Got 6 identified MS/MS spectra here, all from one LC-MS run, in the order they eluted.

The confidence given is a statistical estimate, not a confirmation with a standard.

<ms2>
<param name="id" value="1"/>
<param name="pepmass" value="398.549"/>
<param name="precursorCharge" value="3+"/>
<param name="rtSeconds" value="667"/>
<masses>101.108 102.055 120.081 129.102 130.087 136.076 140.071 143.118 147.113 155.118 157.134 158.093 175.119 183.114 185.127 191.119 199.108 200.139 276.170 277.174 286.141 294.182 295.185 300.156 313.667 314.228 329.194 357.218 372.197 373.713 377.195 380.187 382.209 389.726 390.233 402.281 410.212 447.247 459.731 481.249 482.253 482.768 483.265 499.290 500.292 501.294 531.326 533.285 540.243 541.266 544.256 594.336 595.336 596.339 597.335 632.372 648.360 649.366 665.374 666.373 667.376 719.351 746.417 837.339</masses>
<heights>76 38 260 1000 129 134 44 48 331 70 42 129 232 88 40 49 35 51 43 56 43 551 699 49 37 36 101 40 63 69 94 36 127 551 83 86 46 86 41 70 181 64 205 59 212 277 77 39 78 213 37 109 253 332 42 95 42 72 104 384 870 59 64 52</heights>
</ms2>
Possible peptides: {"QTAFNTEVKR": 0.90}
Cleavages seen: 8 of 9; Species: Methanococcus maripaludis; Observed mass: 1192.625 Da
Peak identities: 101.108 (immonium K) | 102.055 (immonium E) | 120.081 (immonium F) | 158.093 (y1-NH3) | 175.119 (y1) | 373.713 (y6++) | 402.281 (y3) | 447.247 (y7++) | 482.768 (y8++) | 531.326 (y4) | 533.285 (y9++) | 544.256 (b5-H2O) | 632.372 (y5) | 746.417 (y6)

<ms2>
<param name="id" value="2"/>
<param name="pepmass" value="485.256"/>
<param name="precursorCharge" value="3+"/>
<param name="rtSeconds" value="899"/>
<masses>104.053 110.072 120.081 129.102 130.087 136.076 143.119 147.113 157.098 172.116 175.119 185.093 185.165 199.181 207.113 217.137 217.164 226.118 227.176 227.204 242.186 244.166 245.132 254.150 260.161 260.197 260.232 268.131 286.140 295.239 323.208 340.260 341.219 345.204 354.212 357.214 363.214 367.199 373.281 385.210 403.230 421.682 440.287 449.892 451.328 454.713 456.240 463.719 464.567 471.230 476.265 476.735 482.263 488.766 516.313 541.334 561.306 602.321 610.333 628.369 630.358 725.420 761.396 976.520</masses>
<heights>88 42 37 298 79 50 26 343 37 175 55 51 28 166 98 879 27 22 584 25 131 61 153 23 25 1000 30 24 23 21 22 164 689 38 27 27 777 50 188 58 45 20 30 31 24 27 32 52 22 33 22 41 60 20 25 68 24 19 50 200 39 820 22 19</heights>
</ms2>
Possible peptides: {"SFDKSKMNIVER": 0.90}
Cleavages seen: 8 of 11; Species: Methanococcus maripaludis; Observed mass: 1452.746 Da
Peak identities: 104.053 (immonium M) | 120.081 (immonium F) | 175.119 (y1) | 207.113 (a2) | 403.230 (y3) | 456.240 (y11+++) | 488.766 (y8++) | 516.313 (y4) | 610.333 (y10++) | 630.358 (y5) | 761.396 (y6) | 976.520 (y8)
Likely also present: MIPSTVPPK, charge 2, m/z 485.28; its peaks: 147.113 (y1) | 244.166 (y2) | 245.132 (b2) | 341.219 (y3) | 440.287 (y4) | 541.334 (y5) | 628.369 (y6) | 725.420 (y7)

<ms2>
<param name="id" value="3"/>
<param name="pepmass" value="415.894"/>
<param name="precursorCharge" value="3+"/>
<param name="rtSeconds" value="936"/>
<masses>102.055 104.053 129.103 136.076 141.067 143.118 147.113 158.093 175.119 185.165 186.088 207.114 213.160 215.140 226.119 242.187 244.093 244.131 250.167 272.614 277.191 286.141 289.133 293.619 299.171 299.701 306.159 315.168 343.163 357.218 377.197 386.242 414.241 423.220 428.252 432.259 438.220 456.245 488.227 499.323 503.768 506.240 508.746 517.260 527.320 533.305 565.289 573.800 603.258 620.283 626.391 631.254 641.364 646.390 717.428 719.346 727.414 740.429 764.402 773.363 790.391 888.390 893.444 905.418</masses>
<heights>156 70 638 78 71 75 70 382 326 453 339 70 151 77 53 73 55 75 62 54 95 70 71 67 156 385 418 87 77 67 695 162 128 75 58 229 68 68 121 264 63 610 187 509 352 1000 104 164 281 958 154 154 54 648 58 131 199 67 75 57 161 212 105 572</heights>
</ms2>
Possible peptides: {"VLKDAVNEAMR": 0.99}
Cleavages seen: 10 of 10; Species: Methanococcus maripaludis; Observed mass: 1244.660 Da
Peak identities: 102.055 (immonium E) | 104.053 (immonium M) | 158.093 (y1-NH3) | 175.119 (y1) | 185.165 (a2) | 213.160 (b2) | 242.187 (int(LK)) | 244.093 (int(NE)) | 244.131 (int(KD)) | 286.141 (int(DAV)) | 289.133 (y2-NH3) | 306.159 (y2) | 315.168 (int(KDA)) | 343.163 (int(VNE)) | 377.197 (y3) | 428.252 (int(LKDA)) | 488.227 (y4-H2O) | 499.323 (a5) | 506.240 (y4) | 508.746 (y9-NH3++) | 517.260 (y9++) | 527.320 (b5) | 565.289 (y10-NH3++) | 573.800 (y10++) | 603.258 (y5-NH3) | 620.283 (y5) | 626.391 (b6) | 719.346 (y6) | 740.429 (b7) | 773.363 (y7-NH3) | 790.391 (y7) | 888.390 (y8-NH3) | 905.418 (y8)
Likely also present: NAITSIGR, charge 2, m/z 416.24; its peaks: 186.088 (b2) | 299.171 (b3) | 432.259 (y4) | 533.305 (y5) | 646.390 (y6) | 717.428 (y7)

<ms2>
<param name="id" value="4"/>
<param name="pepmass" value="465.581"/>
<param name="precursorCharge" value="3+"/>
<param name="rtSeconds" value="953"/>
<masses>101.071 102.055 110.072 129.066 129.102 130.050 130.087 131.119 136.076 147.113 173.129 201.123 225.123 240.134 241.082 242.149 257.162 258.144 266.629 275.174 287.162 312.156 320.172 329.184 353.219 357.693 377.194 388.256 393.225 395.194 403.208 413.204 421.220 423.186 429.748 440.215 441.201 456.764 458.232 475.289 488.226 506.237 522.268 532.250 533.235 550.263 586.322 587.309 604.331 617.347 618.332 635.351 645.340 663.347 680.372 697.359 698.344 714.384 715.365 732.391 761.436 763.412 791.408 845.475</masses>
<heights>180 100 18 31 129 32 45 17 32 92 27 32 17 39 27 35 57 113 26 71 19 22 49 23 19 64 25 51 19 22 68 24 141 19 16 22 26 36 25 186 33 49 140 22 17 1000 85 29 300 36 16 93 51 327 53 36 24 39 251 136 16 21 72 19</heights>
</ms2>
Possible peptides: {"RYTELQESLQK": 0.99}
Cleavages seen: 9 of 10; Species: Methanococcus maripaludis; Observed mass: 1393.721 Da
Peak identities: 101.071 (immonium Q) | 102.055 (immonium E) | 129.102 (y1-H2O) | 130.087 (y1-NH3) | 136.076 (immonium Y) | 147.113 (y1) | 173.129 (int(SL-CO)) | 201.123 (int(SL)) | 242.149 (int(LQ)) | 257.162 (y2-H2O) | 258.144 (y2-NH3) | 266.629 (b4-H2O++) | 275.174 (y2) | 320.172 (b2) | 329.184 (int(SLQ)) | 357.693 (y6-H2O++) | 388.256 (y3) | 393.225 (a3) | 403.208 (b3-H2O) | 421.220 (b3) | 475.289 (y4) | 522.268 (a4) | 532.250 (b4-H2O) | 533.235 (b4-NH3) | 550.263 (b4) | 586.322 (y5-H2O) | 587.309 (y5-NH3) | 604.331 (y5) | 635.351 (a5) | 645.340 (b5-H2O) | 663.347 (b5) | 714.384 (y6-H2O) | 715.365 (y6-NH3) | 732.391 (y6) | 763.412 (a6) | 791.408 (b6) | 845.475 (y7)

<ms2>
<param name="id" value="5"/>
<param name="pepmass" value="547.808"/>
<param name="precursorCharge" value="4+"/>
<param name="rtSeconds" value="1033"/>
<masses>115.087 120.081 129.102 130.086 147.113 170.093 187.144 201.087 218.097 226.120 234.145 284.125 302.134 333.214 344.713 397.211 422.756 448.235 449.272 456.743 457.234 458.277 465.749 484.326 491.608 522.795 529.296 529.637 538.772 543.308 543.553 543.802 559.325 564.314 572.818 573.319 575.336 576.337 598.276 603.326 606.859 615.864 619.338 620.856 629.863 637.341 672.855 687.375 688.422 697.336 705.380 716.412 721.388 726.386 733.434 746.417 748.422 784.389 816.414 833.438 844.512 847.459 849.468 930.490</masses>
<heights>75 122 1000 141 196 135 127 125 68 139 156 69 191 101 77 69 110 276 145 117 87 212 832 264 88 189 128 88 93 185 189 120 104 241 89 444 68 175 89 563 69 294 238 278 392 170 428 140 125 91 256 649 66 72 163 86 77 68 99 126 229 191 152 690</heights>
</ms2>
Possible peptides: {"FLRGELKAETIPQEKDVSK": 0.99}
Cleavages seen: 13 of 18; Species: Methanococcus maripaludis; Observed mass: 2187.203 Da
Peak identities: 120.081 (immonium F) | 129.102 (y1-H2O) | 130.086 (y1-NH3) | 147.113 (y1) | 201.087 (int(AE)) | 226.120 (int(PQ)) | 234.145 (y2) | 284.125 (int(AET-H2O)) | 302.134 (int(AET)) | 333.214 (y3) | 422.756 (b7++) | 449.272 (b8-H2O++) | 456.743 (y8-H2O++) | 457.234 (y8-NH3++) | 458.277 (b8++) | 465.749 (y8++) | 491.608 (y13+++) | 522.795 (b9++) | 529.296 (y14+++) | 543.308 (precursor-H2O++++) | 543.553 (precursor-NH3++++) | 543.802 (precursor-NH3++++ isotope) | 564.314 (b10-H2O++) | 572.818 (y10++) | 573.319 (b10++) | 575.336 (a5) | 576.337 (y5) | 603.326 (b5) | 619.338 (b16+++) | 620.856 (b11-H2O++) | 629.863 (b11++) | 637.341 (y11++) | 672.855 (y12++) | 687.375 (y6-H2O) | 705.380 (y6) | 716.412 (b6) | 816.414 (y7-NH3) | 833.438 (y7) | 844.512 (b7) | 930.490 (y8)

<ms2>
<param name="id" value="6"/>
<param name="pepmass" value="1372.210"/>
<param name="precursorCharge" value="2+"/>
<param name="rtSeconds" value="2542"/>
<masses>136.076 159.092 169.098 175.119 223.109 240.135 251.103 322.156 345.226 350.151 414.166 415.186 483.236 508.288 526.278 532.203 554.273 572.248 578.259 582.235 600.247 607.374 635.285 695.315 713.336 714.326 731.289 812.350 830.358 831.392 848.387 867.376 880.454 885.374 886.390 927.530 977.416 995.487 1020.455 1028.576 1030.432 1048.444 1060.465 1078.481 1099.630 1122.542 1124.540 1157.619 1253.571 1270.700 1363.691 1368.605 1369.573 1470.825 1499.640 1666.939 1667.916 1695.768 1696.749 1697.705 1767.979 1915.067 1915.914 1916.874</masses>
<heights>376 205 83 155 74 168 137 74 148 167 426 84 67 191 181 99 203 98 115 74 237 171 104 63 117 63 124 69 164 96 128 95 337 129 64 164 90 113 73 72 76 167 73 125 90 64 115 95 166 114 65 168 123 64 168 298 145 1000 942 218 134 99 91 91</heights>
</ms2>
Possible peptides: {"SPNSSQEVFTPVTVLETPDVTVAGIR": 0.90}
Cleavages seen: 10 of 25; Species: Methanococcus maripaludis; Observed mass: 2742.405 Da
Peak identities: 175.119 (y1) | 345.226 (y3) | 812.350 (b8-NH3) | 927.530 (y9) | 1028.576 (y10) | 1060.465 (b10-NH3) | 1157.619 (y11) | 1270.700 (y12) | 1363.691 (precursor-NH3++) | 1470.825 (y14) | 1666.939 (y16) | 1767.979 (y17) | 1915.067 (y18)
Likely also present: SYYWLDGYPVMDEEDGTDVYAVR, charge 2, m/z 1372.10; its peaks: 251.103 (b2) | 414.166 (b3) | 508.288 (y4) | 600.247 (b4) | 713.336 (b5) | 880.454 (y8) | 885.374 (b7) | 995.487 (y9) | 1048.444 (b8) | 1253.571 (y11) | 1499.640 (y13) | 1695.768 (y15)

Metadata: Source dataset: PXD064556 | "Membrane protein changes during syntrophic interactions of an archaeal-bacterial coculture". Species in the dataset: Nitratidesulfovibrio vulgaris str. Hildenborough and Methanococcus maripaludis S2. Conditions of this sample: treatment: monoculture; material: whole cells; medium: CCMA medium, anaerobic, 37 °C; time: stationary phase. The proteins underwent trypsin digestion. Instrument: Orbitrap Exploris 480; fragmentation: HCD.